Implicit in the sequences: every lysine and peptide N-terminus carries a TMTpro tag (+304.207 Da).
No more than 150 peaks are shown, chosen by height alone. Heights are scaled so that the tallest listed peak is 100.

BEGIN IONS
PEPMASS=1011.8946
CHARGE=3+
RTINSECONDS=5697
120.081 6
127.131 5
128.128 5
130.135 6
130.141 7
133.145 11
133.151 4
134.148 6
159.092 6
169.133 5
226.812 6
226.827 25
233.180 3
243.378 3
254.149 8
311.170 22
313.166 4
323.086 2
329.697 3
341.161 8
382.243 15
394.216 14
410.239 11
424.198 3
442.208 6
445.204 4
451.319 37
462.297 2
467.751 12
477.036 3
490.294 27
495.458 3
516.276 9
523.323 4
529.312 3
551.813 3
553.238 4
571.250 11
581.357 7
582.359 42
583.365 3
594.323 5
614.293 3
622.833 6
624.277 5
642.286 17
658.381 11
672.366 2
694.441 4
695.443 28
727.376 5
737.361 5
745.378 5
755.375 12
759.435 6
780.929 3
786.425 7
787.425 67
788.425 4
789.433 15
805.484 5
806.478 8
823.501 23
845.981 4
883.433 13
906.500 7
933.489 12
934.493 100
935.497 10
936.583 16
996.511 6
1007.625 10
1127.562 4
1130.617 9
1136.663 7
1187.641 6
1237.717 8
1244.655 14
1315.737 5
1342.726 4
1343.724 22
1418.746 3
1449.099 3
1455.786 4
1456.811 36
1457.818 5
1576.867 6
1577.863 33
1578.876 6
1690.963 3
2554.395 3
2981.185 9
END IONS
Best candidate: GQPAEFPVGGVIPGWTEALQLMK
Posterior probability: 99%
Alternative assignments: none close
Modifications: only the fixed ones
Chemical formula: C128[13C]14H223N29[15N]4O37S
Share of listed intensity explained: 74%
Bond coverage: 17 of 22
From protein: Peptidyl-prolyl cis-trans isomerase (fkpA, Q6MK44)
Protein positions: 162-184
Interpreted peaks:
451.319,y1+
582.359,y2+
695.443,y3+
823.501,y4+
936.583,y5+
1007.625,y6+
1136.663,y7+
1237.717,y8+
1577.863,y11+
789.433,y11++
1690.963,y12+
845.981,y12++
490.294,b2+
658.381,b4+
787.425,b5+
934.493,b6+
1130.617,b8+
1187.641,b9+
1244.655,b10+
1343.724,b11+
1456.811,b12+
806.478,y4-NH3+
780.929,y11-NH3++
462.297,a2+
759.435,a5+
906.500,a6+
1315.737,a11+
254.149,int. PVG
311.170,int. PVGG
341.161,int. PGW
410.239,int. PVGGV
442.208,int. PGWT
445.204,int. PAEF
523.323,int. PVGGVI
571.250,int. PGWTE
642.286,int. PGWTEA
120.081,F immonium
159.092,W immonium
127.131,tag reporter
128.128,tag reporter
130.135,tag reporter
130.141,tag reporter
133.145,tag reporter
133.151,tag reporter
134.148,tag reporter
583.365,y2+ isotope
788.425,b5+ isotope
935.497,b6+ isotope
1457.818,b12+ isotope
1578.876,y11+ isotope

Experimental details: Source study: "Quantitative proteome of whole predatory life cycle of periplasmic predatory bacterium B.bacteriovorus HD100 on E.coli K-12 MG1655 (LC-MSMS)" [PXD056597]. The sample was prepared from Bdellovibrio bacteriovorus HD100. Experimental condition: strain: HD100 and K-12 MG1655; material: cell pellet; genotype: wild type; medium: Ca/HEPES buffer. Proteins were cut into peptides with trypsin. Mass spectrometer used: Orbitrap Fusion Lumos.